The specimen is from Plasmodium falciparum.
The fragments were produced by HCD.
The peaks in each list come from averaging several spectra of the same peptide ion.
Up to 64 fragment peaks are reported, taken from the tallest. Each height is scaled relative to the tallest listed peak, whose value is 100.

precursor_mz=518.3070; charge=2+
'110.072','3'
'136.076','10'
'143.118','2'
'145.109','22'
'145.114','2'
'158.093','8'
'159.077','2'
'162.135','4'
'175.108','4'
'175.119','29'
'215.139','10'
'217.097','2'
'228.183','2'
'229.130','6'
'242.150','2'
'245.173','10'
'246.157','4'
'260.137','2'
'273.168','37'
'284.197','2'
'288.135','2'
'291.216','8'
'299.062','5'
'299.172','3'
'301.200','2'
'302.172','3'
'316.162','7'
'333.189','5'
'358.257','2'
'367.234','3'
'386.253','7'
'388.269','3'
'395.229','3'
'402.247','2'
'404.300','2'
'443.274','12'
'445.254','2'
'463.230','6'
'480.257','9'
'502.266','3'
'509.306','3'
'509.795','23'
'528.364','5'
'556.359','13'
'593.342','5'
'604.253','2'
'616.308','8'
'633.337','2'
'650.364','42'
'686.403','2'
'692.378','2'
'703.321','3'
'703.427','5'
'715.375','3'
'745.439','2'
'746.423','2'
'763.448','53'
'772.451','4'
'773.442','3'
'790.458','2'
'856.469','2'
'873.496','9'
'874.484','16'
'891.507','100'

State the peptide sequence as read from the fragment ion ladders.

The neutral mass of the precursor (m/z 518.3070, 2+) is 1034.599 Da.

From a start of water plus a proton (19.018), the y ions read from the C-terminal end:
y1 175.119: +156.101 = R
y2 246.157: +71.038 = A
y3 333.189: +87.032 = S
y4 480.257: +147.068 = F
y5 593.342: +113.085 = L/I
y6 650.364: +57.022 = G
y7 763.448: +113.084 = L/I
Last y ion to MH+: 272.16 = Q with the terminal +144.10

We read the b series from the N-terminus, starting from a proton (1.007):
b1 273.168: +272.161 = Q with the terminal +144.10
b2 386.253: +113.085 = L/I
b3 443.274: +57.021 = G
b4 556.359: +113.085 = L/I
b5 703.427: +147.068 = F
b6 790.458: +87.031 = S
MH+ minus water minus the last b ion: 227.14 = maybe A + R, or L/I + N, or Q + V; order not shown

For the matched peptide, (+144.10)-QIGIFSAR, the calculated mass is 1034.599 Da. Caveat: nothing in these steps tells L from I.

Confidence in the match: 0.99
Fragment assignments:
  145.109 intact tag
  158.093 y1-NH3
  159.077 internal SA
  175.119 y1
  229.130 y2-NH3
  245.173 a1
  246.157 y2
  273.168 b1
  284.197 internal IGI
  316.162 y3-NH3
  333.189 y3
  358.257 a2
  386.253 b2
  443.274 b3
  463.230 y4-NH3
  480.257 y4
  509.306 precursor-H2O^2+
  509.795 precursor-NH3^2+
  528.364 a4
  556.359 b4
  593.342 y5
  633.337 y6-NH3
  650.364 y6
  686.403 b5-NH3
  703.427 b5
  745.439 y7-H2O
  746.423 y7-NH3
  763.448 y7
  772.451 b6-H2O
  773.442 b6-H2O isotope
  790.458 b6